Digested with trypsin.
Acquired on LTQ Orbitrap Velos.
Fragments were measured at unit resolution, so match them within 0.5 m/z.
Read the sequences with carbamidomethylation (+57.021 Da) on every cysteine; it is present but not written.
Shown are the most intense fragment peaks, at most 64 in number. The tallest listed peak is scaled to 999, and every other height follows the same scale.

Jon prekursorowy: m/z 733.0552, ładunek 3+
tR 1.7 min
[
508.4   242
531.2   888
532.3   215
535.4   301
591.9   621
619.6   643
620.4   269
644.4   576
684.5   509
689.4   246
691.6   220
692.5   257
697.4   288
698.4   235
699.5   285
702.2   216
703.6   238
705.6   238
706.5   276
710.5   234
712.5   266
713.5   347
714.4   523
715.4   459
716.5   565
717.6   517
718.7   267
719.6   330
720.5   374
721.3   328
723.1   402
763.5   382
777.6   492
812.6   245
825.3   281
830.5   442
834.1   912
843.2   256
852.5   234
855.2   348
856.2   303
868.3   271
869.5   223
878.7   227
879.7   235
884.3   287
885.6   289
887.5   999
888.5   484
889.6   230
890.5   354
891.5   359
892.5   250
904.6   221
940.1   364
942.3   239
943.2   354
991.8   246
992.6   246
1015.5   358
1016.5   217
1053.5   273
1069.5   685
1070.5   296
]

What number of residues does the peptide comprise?
The peptide is 19 residues long.

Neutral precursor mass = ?
Computed: 2196.144 Da. Method: (m/z − 1.00728) × 3.

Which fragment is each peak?
531.2	y_4
644.4	y_5
830.5	y_6
887.5	y_7
1015.5	y_8
508.4	y_8^2+
1069.5	b_10
535.4	b_10^2+
591.9	b_11^2+
684.5	b_13^2+
777.6	b_14^2+
834.1	b_15^2+
891.5	b_16^2+
532.3	y_4 isotope
888.5	y_7 isotope
1016.5	y_8 isotope
1070.5	b_10 isotope

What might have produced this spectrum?
TLVINADENVLQGWLDLQR - very strong

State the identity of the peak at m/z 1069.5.
m/z 1069.5 represents b_10, namely the first 10 residues (TLVINADENV), charge 1+.

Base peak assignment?
The m/z 887.5 peak is y_7, meaning the last 7 residues (GWLDLQR), charge 1+.